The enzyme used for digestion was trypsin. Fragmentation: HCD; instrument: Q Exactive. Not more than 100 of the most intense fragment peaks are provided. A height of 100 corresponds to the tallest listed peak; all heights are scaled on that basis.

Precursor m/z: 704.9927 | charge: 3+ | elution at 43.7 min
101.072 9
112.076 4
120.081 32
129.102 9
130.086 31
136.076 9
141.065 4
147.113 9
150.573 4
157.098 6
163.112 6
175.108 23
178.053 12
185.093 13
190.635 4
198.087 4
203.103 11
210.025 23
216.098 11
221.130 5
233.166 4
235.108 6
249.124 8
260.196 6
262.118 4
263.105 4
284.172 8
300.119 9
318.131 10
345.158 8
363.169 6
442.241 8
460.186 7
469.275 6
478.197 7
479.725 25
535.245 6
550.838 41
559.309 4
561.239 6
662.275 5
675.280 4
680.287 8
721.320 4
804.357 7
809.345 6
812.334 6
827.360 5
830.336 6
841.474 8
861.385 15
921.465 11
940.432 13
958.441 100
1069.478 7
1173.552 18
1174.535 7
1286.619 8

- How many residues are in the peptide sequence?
  Number of residues: 19.

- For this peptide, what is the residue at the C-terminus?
  K = lysine.

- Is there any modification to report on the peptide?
  Yes. To be listed: carbamidomethylation on C13.

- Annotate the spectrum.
  - y1 +K, 147.11
- y2 +H, 284.17
- y4 +GT, 442.24
- y7 +C(+57.02)TT, 804.36
- y8 +G, 861.39
- y9 +P, 958.44
- y9^2, 479.73
- y11 +SQ, 1173.55
- y12 +L, 1286.62
- b2 +TT, 203.10
- b3 +D, 318.13
- b6 +FNT, 680.29
- b7 +F, 827.36
- b8 +L, 940.43
- y1-18, 129.10
- y1-17, 130.09
- y10-17, 1069.48
- y10-17^2, 535.25
- b2-18, 185.09
- b3-18, 300.12
- b5-18, 561.24
- b6-18, 662.28
- b7-18, 809.35
- a2, 175.11
- int NT-18, 198.09
- int NT, 216.10
- int TF-28, 221.13
- int DF-28, 235.11
- int TF, 249.12
- int FN, 262.12
- int DF, 263.11
- int FNT-18, 345.16
- int FNT, 363.17
- int TDFN, 478.20
- imm(Q), 101.07
- imm(F), 120.08

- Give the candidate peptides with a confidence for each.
  TTDFNTFLSQPGC(+57.02)TTGTHK
Assignment confidence: 99%
Other possibilities: nothing close

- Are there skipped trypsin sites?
  None were missed.

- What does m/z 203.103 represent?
  The peak at m/z 203.103 is b2: the first 2 residues (TT), charge 1+.

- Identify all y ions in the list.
  y1, y2, y4, y7, y8, y9, y11 and y12.

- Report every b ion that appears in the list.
  b2, b3, b6, b7 and b8.